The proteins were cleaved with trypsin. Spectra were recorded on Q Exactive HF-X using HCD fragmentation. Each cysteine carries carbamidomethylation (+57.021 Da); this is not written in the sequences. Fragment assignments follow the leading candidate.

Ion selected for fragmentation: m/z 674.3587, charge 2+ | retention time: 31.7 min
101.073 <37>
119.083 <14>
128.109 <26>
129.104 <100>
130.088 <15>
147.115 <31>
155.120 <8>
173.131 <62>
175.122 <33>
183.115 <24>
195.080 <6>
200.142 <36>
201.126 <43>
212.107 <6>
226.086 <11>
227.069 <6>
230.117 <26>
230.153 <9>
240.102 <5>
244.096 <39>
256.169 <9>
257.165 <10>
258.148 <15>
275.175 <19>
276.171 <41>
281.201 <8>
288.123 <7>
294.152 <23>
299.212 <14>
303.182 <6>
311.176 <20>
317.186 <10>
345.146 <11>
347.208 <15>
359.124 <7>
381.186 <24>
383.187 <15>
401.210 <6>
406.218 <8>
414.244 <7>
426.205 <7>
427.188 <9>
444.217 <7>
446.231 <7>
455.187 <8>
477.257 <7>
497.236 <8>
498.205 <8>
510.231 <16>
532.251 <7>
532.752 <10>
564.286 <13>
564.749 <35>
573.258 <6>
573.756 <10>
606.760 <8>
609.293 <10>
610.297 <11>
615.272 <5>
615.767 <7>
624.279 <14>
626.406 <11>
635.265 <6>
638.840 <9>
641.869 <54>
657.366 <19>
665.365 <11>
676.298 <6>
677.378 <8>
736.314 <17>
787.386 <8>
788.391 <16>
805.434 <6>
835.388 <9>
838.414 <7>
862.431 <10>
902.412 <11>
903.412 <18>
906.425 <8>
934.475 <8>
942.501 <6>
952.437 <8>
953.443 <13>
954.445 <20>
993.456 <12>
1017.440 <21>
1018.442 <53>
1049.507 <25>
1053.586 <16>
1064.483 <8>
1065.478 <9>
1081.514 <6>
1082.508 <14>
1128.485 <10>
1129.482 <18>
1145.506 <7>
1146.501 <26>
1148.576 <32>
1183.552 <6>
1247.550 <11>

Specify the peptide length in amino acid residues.
Its length is 12 residues.

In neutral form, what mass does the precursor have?
By the relation M = (m/z − 1.00728) × 2, M is 1346.703 Da.

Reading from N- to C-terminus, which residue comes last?
That is lysine (K).

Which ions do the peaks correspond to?
y1 at 147.115, y2 at 275.175, y3 at 406.218, y4 at 477.257, y5 at 564.286, y6 at 677.378, y7 at 805.434, y8 at 934.475, y9 at 1049.507, y10 at 1148.576, y11 2+ at 638.840, b2 at 200.142, b3 at 299.212, b4 at 414.244, b9 at 942.501, y1-H2O at 129.104, y1-NH3 at 130.088, y2-H2O at 257.165, y2-NH3 at 258.148, b2-NH3 at 183.115, b3-H2O at 281.201, immonium Q at 101.073

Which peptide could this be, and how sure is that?
AKVDEQLSAMQK (prob. 0.99)

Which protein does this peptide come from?
Transporter substrate-binding domain-containing protein (MX635_01400, A0AAW8R6K0, Carnobacterium divergens), residues 247 to 258 (other genes whose proteins hold it: 1).

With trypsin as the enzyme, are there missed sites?
Yes, 1; the enzyme did not cut after K2.